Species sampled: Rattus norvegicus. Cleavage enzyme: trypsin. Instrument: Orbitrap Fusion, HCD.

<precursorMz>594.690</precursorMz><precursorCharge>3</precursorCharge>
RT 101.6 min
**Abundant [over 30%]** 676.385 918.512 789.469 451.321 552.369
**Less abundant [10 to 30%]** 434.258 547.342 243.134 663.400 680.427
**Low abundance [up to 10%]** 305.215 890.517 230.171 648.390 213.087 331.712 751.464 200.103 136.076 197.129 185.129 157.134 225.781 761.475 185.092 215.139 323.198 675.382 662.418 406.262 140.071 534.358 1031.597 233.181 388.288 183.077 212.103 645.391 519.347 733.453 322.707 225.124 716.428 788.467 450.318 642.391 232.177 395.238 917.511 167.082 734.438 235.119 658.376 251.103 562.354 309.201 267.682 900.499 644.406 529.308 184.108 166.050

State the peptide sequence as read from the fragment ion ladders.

Precursor m/z 594.690, charge 3+, neutral mass 1781.048 Da.

y series, reading in from the C-terminus, initial value water plus a proton (19.018):
y1 451.321: +432.303 = K(+304.21)
y2 552.369: +101.048 = T
y3 680.427: +128.058 = Q
y4 751.464: +71.037 = A
The whole peptide (MH+) lies 1030.59 above the last y ion, matching an unread stretch

The b series is read from the N-terminus and starts from a proton (1.007):
b1 434.258: +433.251 = E with the terminal +304.21
b2 547.342: +113.084 = L/I
b3 676.385: +129.043 = E
b4 789.469: +113.084 = L/I
b5 918.512: +129.043 = E
b6 1031.597: +113.085 = L/I

The spectrum is assigned to [TMTpro]-ELELELAQTK[TMTpro], calculated mass 1781.043 Da. Note that the steps do not separate L from I.

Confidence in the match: 0.99
Interpreted peaks: {"157.134": "int(LA-CO)", "185.129": "int(LA)", "200.103": "int(AQ)", "215.139": "int(LE-CO)", "225.124": "int(LE-H2O)", "243.134": "int(LE)", "267.682": "y2-H2O²⁺", "305.215": "intact tag", "331.712": "y3-H2O²⁺", "406.262": "a1", "434.258": "b1", "451.321": "y1", "519.347": "a2", "534.358": "y2-H2O", "547.342": "b2", "552.369": "y2", "648.390": "a3", "658.376": "b3-H2O", "662.418": "y3-H2O", "663.400": "y3-NH3", "676.385": "b3", "680.427": "y3", "733.453": "y4-H2O", "734.438": "y4-NH3", "751.464": "y4", "761.475": "a4", "789.469": "b4", "890.517": "a5", "900.499": "b5-H2O", "918.512": "b5", "1031.597": "b6"}